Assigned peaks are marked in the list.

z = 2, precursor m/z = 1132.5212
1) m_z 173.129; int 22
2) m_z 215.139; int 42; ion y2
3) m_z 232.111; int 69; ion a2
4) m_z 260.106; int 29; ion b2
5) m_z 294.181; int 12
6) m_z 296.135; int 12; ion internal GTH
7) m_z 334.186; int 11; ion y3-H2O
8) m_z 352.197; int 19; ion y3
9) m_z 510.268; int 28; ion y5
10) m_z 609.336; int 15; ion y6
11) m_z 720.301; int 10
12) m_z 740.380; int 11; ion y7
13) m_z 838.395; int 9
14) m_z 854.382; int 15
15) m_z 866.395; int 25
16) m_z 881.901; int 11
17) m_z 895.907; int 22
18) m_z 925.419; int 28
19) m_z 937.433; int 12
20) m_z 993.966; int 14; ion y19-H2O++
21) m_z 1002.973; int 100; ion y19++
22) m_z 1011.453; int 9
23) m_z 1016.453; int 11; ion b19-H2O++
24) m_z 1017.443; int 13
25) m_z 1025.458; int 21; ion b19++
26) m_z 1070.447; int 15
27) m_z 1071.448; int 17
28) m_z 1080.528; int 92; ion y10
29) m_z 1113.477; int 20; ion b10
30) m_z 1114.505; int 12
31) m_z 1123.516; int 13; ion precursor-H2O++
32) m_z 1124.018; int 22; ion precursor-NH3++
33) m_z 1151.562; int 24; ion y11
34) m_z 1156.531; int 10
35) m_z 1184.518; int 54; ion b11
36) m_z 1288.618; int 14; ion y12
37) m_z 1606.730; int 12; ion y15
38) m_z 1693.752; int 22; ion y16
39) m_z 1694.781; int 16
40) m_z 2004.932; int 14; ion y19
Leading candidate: C[+57.0215]VPTLSC[+57.0215]GTHAPGWMVGTHPV (99%)
Modifications: carbamidomethylation on C1 and carbamidomethylation on C7
Monoisotopic mass: 2263.0336 Da
Precursor mass error: -2.6 ppm
Bonds covered: 11 of 20
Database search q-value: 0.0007
Protein's organism: Nematostella vectensis

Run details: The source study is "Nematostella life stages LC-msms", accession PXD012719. organism=Nematostella vectensis. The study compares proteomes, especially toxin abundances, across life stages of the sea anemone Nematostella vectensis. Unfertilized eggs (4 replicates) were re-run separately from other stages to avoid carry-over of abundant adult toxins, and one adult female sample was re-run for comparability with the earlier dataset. Proteins were subjected to digestion with trypsin. Fragmentation: HCD; instrument: Q Exactive.